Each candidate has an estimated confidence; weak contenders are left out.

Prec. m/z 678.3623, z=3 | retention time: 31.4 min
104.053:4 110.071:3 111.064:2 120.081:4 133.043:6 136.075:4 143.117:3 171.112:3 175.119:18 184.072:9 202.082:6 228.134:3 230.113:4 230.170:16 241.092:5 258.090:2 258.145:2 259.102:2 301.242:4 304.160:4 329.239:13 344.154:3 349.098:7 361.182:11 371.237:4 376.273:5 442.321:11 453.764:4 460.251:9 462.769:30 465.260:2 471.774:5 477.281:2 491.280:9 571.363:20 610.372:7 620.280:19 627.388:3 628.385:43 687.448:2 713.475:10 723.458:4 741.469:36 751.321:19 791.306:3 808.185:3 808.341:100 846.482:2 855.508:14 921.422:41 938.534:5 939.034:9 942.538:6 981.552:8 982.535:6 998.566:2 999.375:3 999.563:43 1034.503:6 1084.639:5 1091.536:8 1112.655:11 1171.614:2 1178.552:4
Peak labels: 104.05 = imm. M; 133.04 = imm. C(cam); 143.12 = int(GL-CO); 171.11 = int(GL); 175.12 = y1; 184.07 = int(NS-H2O); 202.08 = int(NS); 228.13 = int(LN); 230.17 = intact tag; 241.09 = int(NSG-H2O); 258.15 = int(SGL); 259.10 = int(NSG); 301.24 = a1; 304.16 = y2; 329.24 = b1; 344.15 = y3-NH3; 349.10 = int(GMC[+57.0215]); 361.18 = y3; 442.32 = b2; 460.25 = y4; 571.36 = b3; 610.37 = b4-H2O; 620.28 = y5; 628.39 = b4; 713.48 = a5; 723.46 = b5-H2O; 741.47 = b5; 751.32 = y6; 808.34 = y7; 855.51 = b6; 921.42 = y8; 942.54 = b7; 981.55 = b8-H2O; 982.54 = b8-NH3; 999.56 = b8; 1034.50 = y9; 1091.54 = y10; 1112.66 = b9; 1178.55 = y11
Proposed sequence: [+229.1629]-VIEGLNSGLLGMC[+57.0215]VGER, 0.99
Mods: a TMT 6/10/11-plex tag on the N-terminus and carbamidomethylation on C13 | Formula: C83[13C]4H150N23[15N]O27S2 | Calculated mass: 2032.0648 Da | Intensity explained: 82% | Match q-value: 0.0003 | Source protein: peptidylprolyl isomerase (FKBP10, A0A8V0ZPD8) | Position in protein: 417-433 | Neutral mass: 2032.065 Da | Order not fixed by the main ion series: none

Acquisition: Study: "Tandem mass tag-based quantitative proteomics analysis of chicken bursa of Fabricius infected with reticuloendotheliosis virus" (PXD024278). The material is from Gallus gallus. Experimental condition: strain: specific-pathogen-free chicken; material: bursa of Fabricius; fraction: 8. Protease used: trypsin. The instrument in this experiment was Q Exactive Plus; ions were fragmented by HCD.